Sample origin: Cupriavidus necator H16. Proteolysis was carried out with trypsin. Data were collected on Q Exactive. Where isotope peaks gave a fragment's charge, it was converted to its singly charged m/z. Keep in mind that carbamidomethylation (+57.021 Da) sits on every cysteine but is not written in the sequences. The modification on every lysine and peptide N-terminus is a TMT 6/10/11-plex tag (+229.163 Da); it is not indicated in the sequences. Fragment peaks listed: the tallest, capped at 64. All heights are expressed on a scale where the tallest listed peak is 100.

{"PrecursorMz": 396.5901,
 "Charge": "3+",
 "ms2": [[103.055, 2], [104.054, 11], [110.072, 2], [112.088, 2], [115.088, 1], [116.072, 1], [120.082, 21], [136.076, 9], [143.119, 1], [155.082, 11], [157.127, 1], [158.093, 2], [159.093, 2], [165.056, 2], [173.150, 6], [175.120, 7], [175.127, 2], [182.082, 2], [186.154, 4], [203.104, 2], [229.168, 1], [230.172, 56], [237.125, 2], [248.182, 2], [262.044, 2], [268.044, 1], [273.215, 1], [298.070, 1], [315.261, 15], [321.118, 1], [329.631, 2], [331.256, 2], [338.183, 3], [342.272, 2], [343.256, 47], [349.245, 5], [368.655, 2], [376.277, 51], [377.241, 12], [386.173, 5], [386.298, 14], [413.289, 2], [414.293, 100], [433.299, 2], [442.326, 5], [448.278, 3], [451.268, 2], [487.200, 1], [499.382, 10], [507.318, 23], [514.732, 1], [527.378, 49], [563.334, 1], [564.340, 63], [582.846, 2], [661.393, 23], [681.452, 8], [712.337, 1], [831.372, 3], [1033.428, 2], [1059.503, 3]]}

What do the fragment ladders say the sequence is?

Precursor m/z 396.5901 at 3+ works out to 1186.748 Da neutral mass.

y series, read from the C-terminus, beginning at water plus a proton (19.018):
y1 376.277: +357.259 = K(+229.16)
y2 507.318: +131.041 = M
y3 564.340: +57.022 = G
y4 661.393: +97.053 = P
From: last y ion; to: whole peptide (MH+); difference: 526.36 = a gap that this step does not resolve

b ladder as read from the N-terminus, with a proton (1.007) as the base:
b1 343.256: +342.249 = L/I with the terminal +229.16
b2 414.293: +71.037 = A
b3 527.378: +113.085 = L/I
b5 681.452: +154.074 = a gap consistent with G + P
Remaining mass between the last b ion and MH+ - H2O: 488.29 = a gap consistent with K(+229.16) + M

This spectrum was matched to LALPGMK, which has a computed mass of 1186.751 Da. Note that the steps do not separate L from I.

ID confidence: 99%
Assigned peaks: 376.277 -> y1 | 507.318 -> y2 | 564.340 -> y3 | 661.393 -> y4 | 343.256 -> b1 | 414.293 -> b2 | 527.378 -> b3 | 681.452 -> b5 | 315.261 -> a1 | 386.298 -> a2 | 499.382 -> a3 | 155.082 -> internal-PG | 104.054 -> immonium M | 230.172 -> tag ion